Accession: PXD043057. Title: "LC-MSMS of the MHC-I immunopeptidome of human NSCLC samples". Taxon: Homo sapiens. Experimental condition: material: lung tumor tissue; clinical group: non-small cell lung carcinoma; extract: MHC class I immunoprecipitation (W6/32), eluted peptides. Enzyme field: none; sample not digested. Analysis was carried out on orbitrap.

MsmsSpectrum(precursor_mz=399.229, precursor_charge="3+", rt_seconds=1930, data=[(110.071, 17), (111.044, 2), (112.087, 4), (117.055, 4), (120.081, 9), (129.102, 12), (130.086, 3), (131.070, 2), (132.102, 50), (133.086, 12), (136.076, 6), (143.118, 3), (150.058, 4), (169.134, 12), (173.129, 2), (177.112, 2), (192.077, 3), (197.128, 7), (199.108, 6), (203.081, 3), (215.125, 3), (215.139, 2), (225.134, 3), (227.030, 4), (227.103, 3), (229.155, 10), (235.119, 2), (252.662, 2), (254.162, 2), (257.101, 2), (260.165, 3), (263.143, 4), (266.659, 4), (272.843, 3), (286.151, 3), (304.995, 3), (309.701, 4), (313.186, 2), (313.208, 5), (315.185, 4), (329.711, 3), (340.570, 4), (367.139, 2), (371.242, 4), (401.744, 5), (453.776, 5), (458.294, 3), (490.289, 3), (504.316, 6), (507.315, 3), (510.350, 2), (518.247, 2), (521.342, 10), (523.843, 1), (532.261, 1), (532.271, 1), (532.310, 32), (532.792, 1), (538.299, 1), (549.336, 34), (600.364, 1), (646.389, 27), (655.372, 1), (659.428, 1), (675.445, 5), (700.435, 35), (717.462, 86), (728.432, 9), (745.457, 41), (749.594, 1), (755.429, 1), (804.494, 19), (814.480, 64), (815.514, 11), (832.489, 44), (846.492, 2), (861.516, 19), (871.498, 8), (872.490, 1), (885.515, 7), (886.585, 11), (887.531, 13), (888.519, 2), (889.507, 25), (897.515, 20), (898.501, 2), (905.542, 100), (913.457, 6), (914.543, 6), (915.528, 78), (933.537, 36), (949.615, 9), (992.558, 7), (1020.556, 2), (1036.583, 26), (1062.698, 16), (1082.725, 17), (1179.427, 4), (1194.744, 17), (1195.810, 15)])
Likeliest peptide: RRVHPVSTMI
Confidence: 99%
Modifications: none | Monoisotopic mass: 1194.6655 Da | Matched intensity: 58% | Bond coverage: 7 of 9 | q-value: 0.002 | Species: Homo sapiens | Order not shown by the fragments: V3-H4
Marked peaks: 132.102 [y(1)+] | 263.143 [y(2)+] | 313.208 [b(2)+] | 549.336 [b(4)+] | 646.389 [b(5)+] | 745.457 [b(6)+] | 832.489 [b(7)+] | 933.537 [b(8)+] | 532.792 [b(9)++] | 532.310 [b(4)-NH3+] | 266.659 [b(4)-NH3++] | 315.185 [b(5)-NH3++] | 728.432 [b(6)-NH3+] | 814.480 [b(7)-H2O+] | 915.528 [b(8)-H2O+] | 521.342 [a(4)+] | 717.462 [a(6)+] | 804.494 [a(7)+] | 905.542 [a(8)+] | 490.289 [int. RVHP] | 110.071 [immonium H] | 112.087 [immonium R-NH3]